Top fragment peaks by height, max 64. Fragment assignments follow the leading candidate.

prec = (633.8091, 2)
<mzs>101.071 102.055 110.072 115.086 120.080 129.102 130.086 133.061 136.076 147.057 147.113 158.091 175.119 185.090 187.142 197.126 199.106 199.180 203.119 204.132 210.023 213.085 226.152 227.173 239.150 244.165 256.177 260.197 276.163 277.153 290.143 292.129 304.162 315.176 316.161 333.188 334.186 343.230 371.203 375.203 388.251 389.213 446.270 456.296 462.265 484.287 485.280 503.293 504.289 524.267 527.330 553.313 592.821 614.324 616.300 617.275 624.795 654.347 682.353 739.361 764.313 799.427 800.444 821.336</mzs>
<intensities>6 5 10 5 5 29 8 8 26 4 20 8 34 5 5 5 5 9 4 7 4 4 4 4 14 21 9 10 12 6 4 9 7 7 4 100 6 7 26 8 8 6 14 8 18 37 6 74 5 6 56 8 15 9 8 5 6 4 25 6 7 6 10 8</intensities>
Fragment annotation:
175.12  y1 +R
276.16  y2 +T
333.19  y3 +G
446.27  y4 +I
503.29  y5 +G
256.18  b2 +VR
371.20  b3 +D
484.29  b4 +L
764.31  b6 +C(triox)E
821.34  b7 +G
158.09  y1-NH3
315.18  y3-H2O
316.16  y3-NH3
485.28  y5-H2O
614.32  y6-H2O
239.15  b2-NH3
617.28  b5-H2O
456.30  a4
624.80  precursor-H2O^2+
102.06  E immonium
Hits:
- VRDLC(triox)EGIGTR	0.90
PTMs: trioxidation on C5
Elemental formula: C49H87N17O20S
Error: +0.2 ppm
Intensity explained: 47%
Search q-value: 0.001
From protein: Unconventional myosin-VIIb (Myo7b, Q99MZ6)
Protein positions: 1818-1828
Species: Mus musculus
Residues whose order the peaks leave open: V1-R2, C5-E6

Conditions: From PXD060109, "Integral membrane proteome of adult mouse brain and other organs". Organism(s): Mus musculus. Sample details: genotype: wild type; material: intestine; extract: integral membrane fraction (carbonate-extracted); time: adult. Protein digestion was performed with trypsin.